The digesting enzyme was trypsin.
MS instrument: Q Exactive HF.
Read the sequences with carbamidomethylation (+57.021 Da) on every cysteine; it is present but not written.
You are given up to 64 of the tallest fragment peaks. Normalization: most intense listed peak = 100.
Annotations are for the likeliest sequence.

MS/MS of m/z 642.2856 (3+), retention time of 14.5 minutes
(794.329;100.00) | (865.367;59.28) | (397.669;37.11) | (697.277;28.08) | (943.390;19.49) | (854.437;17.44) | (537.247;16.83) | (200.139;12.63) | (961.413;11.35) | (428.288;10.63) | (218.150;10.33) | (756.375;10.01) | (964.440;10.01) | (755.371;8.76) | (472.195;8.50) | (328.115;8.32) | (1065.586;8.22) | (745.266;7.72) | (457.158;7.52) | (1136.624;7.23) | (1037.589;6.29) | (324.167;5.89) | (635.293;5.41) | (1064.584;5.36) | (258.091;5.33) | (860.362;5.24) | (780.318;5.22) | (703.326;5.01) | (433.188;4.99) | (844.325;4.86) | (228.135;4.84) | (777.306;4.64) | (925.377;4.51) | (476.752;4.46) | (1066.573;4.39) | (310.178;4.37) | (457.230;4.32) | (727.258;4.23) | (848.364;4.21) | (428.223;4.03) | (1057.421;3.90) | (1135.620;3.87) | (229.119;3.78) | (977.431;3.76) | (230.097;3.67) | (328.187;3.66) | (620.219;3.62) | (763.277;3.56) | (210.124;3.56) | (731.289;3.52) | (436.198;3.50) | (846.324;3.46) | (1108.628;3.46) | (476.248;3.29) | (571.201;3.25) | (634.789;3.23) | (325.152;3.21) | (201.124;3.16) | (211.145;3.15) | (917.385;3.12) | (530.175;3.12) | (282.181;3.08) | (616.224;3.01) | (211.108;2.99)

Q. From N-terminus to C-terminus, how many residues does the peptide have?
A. Its length is 17 residues.

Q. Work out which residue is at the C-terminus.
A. Arginine (R)

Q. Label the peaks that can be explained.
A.
- int TV, 201.124
- int VE-H2O, 211.108
- int VE, 229.119
- int PC-CO, 230.097
- int PC, 258.091
- b_3-H2O, 310.178
- b_3, 328.187
- y_6++, 397.669
- y_7++, 433.188
- y_3, 436.198
- b_4, 457.230
- y_4, 537.247
- int PCTCT, 620.219
- y_5, 697.277
- y_6-NH3, 777.306
- y_6, 794.329
- b_8, 860.362
- y_7, 865.367
- b_9, 961.413
- y_8, 964.440

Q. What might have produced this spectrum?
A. {"VVEESSDNTVAPCTCTR": "99%"}
Probable co-eluting peptide: SPAVRDEVPLAK, 2+, precursor 641.36. Ions: y_2 218.150, y_4 428.288, b_7 755.371, b_8 854.437, b_11 1135.620